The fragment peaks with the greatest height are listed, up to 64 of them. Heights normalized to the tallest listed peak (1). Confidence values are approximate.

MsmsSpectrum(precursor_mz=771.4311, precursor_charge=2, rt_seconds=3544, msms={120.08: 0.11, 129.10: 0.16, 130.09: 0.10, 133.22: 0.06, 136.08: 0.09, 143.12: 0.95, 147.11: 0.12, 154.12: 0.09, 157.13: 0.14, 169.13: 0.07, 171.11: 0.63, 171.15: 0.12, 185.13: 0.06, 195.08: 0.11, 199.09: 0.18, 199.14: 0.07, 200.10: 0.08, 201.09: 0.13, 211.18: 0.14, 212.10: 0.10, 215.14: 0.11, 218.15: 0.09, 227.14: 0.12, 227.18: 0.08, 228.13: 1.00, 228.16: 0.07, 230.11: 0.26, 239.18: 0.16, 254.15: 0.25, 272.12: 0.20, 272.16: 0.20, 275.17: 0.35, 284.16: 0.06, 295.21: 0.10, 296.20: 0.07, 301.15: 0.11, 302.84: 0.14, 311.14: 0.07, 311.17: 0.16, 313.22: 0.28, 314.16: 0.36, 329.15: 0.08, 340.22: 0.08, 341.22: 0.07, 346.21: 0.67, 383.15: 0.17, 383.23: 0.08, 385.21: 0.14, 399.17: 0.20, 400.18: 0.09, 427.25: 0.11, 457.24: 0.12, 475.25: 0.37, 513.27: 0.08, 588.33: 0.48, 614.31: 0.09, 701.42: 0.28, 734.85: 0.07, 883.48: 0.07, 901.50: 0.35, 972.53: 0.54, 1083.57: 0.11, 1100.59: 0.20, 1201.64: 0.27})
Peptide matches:
1. GLGLTQAEALLEAGAK [99%]
Mods: none; Calculated mass: 1540.8461 Da; Precursor error: +1.0 ppm; Share of listed intensity explained: 75%; Cleavages seen: 13 of 15; Order not shown by the fragments: G1-L2, E8-A9
Peak annotations:
- 147.11: y1
- 218.15: y2
- 275.17: y3
- 346.21: y4
- 475.25: y5
- 588.33: y6
- 701.42: y7
- 901.50: y9
- 972.53: y10
- 1100.59: y11
- 1201.64: y12
- 171.11: b2
- 228.13: b3
- 341.22: b4
- 129.10: y1-H2O
- 130.09: y1-NH3
- 457.24: y5-H2O
- 883.48: y9-H2O
- 1083.57: y11-NH3
- 143.12: a2
- 313.22: a4
- 157.13: internal AL-CO
- 185.13: internal AL
- 200.10: internal QA
- 201.09: internal AE
- 212.10: internal TQ-H2O
- 215.14: internal LT
- 227.18: internal LL
- 230.11: internal TQ
- 254.15: internal GLT-H2O
- 272.12: internal AEA
- 272.16: internal GLT
- 301.15: internal TQA
- 311.14: internal QAE-H2O
- 329.15: internal QAE
- 385.21: internal AEAL
- 400.18: internal QAEA
- 427.25: internal EALL

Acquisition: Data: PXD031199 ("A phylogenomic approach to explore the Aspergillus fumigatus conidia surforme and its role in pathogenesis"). Sample details: material: conidial surface peptides (trypsin shaving); medium: potato dextrose agar. Enzyme: trypsin. Instrument | Q Exactive HF.